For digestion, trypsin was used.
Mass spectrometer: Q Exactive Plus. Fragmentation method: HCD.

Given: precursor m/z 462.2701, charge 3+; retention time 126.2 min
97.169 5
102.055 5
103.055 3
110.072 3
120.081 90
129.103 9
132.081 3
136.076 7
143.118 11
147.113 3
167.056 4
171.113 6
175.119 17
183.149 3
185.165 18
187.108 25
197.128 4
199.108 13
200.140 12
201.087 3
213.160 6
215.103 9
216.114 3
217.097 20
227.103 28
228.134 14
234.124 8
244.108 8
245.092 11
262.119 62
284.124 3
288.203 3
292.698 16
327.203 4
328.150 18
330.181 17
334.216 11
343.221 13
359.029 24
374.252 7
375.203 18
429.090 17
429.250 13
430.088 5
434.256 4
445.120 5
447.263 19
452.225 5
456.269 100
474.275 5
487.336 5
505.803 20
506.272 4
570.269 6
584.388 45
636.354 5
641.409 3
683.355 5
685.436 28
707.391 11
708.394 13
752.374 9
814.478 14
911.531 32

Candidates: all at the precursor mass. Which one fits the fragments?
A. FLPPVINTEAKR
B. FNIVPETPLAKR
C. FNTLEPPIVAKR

B
b and y ions matched: 2 for A, 14 for B and 3 for C.

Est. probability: 0.99
What each peak is:
y1 175.119
y3 374.252
y4 487.336
y5 584.388
y5^2 292.698
y6 685.436
y6^2 343.221
y7 814.478
y8 911.531
y8^2 456.269
y9^2 505.803
b2 262.119
b3 375.203
b4 474.275
y6-H2O^2 334.216
y8-H2O^2 447.263
b2-H2O 244.108
b2-NH3 245.092
a2 234.124
int. TP-CO 171.113
int. IV-CO 185.165
int. VP 197.128
int. TP 199.108
int. AK 200.140
int. IV 213.160
int. PE 227.103
int. NI 228.134
int. NIV 327.203
int. PET 328.150
imm E 102.055
imm F 120.081